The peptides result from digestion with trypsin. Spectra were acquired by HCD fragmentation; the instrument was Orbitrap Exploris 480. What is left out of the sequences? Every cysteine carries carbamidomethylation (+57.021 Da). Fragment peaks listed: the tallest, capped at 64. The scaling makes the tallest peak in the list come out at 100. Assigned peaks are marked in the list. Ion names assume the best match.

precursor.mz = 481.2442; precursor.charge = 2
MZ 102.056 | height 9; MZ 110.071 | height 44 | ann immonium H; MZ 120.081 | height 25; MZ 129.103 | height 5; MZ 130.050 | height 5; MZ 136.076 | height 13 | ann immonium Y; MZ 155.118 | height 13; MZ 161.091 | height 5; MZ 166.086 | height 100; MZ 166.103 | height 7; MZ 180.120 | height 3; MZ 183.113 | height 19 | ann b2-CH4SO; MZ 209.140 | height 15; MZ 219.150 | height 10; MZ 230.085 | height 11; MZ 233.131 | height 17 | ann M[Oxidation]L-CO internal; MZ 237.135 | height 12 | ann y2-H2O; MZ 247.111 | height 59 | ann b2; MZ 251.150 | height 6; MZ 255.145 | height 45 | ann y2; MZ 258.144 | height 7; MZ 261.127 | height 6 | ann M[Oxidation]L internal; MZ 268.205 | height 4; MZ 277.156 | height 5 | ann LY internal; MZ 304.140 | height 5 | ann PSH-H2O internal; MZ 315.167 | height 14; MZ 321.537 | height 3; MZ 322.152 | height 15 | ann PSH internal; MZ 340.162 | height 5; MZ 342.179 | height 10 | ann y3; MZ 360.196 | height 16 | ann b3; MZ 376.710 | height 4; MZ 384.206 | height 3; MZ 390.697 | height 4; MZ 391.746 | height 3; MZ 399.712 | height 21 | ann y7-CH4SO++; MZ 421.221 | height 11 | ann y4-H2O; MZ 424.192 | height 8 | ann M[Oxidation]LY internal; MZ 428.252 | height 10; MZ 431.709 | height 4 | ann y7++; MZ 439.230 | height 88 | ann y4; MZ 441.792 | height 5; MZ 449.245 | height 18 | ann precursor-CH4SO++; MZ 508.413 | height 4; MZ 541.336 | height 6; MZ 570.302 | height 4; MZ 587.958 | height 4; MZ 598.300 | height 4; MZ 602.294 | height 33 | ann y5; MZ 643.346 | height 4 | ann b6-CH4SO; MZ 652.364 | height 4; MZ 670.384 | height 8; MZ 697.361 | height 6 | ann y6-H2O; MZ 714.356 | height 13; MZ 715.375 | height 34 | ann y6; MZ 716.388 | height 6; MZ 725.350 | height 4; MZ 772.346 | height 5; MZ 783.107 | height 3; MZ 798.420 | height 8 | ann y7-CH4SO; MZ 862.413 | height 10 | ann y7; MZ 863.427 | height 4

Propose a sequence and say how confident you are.
  VM[Oxidation]LYPSHV	0.99

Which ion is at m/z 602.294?
Ion: y5. m/z: 602.294. Corresponds to the last 5 residues (YPSHV), charge 1+.

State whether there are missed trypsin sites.
No missed cleavages.

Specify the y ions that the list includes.
y2, y3, y4, y5, y6 and y7.

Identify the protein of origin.
Large ribosomal subunit protein eL33 (BV898_13210, A0A1W0WBH4, Hypsibius exemplaris), residues 122 to 129.